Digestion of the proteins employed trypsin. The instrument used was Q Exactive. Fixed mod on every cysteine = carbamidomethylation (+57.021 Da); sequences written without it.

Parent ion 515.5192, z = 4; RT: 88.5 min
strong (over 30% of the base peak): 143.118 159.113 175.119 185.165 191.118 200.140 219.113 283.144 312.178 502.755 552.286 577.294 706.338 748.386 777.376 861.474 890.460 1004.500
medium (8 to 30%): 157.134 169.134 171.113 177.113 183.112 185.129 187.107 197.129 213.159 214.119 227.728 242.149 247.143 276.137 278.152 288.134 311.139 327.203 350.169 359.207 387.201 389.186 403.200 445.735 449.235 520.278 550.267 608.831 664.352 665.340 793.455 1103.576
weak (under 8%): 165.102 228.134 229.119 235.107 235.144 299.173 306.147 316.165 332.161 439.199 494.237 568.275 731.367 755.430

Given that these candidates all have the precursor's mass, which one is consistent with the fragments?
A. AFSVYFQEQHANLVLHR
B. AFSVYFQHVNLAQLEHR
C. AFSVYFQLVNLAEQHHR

AFSVYFQLVNLAEQHHR, candidate C.

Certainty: secure
Annotated peaks: {"internal LA-CO": 157.134, "internal SV-CO": 159.113, "y1": 175.119, "internal LA": 185.129, "internal LV-CO": 185.165, "internal SV": 187.107, "a2": 191.118, "internal NL-CO": 200.140, "internal LV": 213.159, "internal VN": 214.119, "b2": 219.113, "internal NL": 228.134, "internal FS": 235.107, "internal QL": 242.149, "internal FQ": 276.137, "a3": 278.152, "internal YF-CO": 283.144, "b3-H2O": 288.134, "internal NLA": 299.173, "b3": 306.147, "internal YF": 311.139, "y2": 312.178, "internal LVN": 327.203, "internal SVY-H2O": 332.161, "internal SVY": 350.169, "b4-H2O": 387.201, "y6++": 389.186, "internal YFQ": 439.199, "y7++": 445.735, "y3": 449.235, "y8-NH3++": 494.237, "y8++": 502.755, "b5-H2O": 550.267, "y9++": 552.286, "b5": 568.275, "y4": 577.294, "y10++": 608.831, "y11-NH3++": 664.352, "y5": 706.338, "y6": 777.376, "y7": 890.460, "y8": 1004.500, "y9": 1103.576}